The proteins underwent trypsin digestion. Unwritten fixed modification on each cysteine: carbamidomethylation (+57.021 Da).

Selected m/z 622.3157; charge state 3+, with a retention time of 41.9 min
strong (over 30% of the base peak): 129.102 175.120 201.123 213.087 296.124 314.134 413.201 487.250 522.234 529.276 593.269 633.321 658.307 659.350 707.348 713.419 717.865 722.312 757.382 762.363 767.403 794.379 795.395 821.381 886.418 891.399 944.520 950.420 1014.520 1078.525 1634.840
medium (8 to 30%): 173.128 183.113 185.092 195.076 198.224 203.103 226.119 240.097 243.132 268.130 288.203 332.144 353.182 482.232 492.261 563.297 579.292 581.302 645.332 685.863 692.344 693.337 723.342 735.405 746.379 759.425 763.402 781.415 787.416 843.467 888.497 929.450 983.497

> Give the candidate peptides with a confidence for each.
- [Acetyl]-STTVDKIKEVEAEM[Oxidation]AR | 99%

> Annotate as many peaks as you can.
y1 175.120 | a2 203.103 | b2-H2O 213.087 | b3-H2O 314.134 | b3 332.144 | b4-H2O 413.201 | y4 522.234 | y5-CH4SO 529.276 | y5 593.269 | y12-CH4SO^2+ 685.863 | y12^2+ 717.865 | y6 722.312 | y13-CH4SO^2+ 735.405 | y7-CH4SO 757.382 | a7 759.425 | y13^2+ 767.403 | b7 787.416 | y7 821.381 | y8 950.420 | y9-CH4SO 1014.520 | y9 1078.525 | y14 1634.840
Another precursor seems to contribute: STGVHVLSM[Oxidation]AASGSSGMLR [z=3] - y2 288.203 | b5 482.232 | y5 563.297 | b6 581.302 | y7 707.348 | b8 781.415 | y8 794.379